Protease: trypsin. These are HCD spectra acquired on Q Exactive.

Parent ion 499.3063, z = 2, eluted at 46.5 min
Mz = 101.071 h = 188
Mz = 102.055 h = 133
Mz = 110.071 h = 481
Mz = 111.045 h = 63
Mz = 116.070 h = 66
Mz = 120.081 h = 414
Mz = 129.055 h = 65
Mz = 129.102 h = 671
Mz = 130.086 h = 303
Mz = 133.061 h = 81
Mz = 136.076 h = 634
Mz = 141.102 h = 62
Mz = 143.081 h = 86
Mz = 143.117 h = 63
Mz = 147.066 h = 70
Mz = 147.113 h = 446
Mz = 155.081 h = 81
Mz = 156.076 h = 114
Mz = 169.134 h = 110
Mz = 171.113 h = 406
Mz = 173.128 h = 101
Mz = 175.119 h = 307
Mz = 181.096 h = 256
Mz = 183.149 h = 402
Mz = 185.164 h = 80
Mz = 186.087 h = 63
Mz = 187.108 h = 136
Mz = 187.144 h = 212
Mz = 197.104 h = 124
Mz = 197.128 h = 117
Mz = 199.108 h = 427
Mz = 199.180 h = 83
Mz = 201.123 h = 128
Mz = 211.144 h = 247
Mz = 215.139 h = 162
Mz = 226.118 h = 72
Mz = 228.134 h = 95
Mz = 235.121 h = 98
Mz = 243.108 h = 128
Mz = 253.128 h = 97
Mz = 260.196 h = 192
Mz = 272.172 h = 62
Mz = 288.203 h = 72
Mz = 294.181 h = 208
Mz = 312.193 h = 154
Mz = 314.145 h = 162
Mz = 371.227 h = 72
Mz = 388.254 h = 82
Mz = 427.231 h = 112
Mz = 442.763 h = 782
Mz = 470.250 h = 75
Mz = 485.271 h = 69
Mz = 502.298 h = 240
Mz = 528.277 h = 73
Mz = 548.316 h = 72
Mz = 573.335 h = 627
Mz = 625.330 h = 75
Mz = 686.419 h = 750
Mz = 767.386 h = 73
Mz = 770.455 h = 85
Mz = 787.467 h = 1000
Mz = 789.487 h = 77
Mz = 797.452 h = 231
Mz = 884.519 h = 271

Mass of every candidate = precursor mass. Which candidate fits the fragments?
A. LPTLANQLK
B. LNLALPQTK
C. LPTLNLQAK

LPTLANQLK, choice A. The counts of b and y ions that match are 11 for A, 4 for B and 8 for C.

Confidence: near certain, 99%
Annotated peaks:
Imm-Q: 101.071
y1-H2O: 129.102
y1-NH3: 130.086
y1: 147.113
int(PT-CO): 171.113
int(PT-H2O): 181.096
a2: 183.149
int(AN): 186.087
int(TL-CO): 187.144
int(TL-H2O): 197.128
int(PT): 199.108
b2: 211.144
int(TL): 215.139
int(NQ): 243.108
y2: 260.196
b3-H2O: 294.181
b3: 312.193
int(ANQ): 314.145
y3-NH3: 371.227
y3: 388.254
int(LANQ): 427.231
y8++: 442.763
y4-NH3: 485.271
y4: 502.298
y5: 573.335
int(PTLANQ): 625.330
y6: 686.419
y7: 787.467
y8: 884.519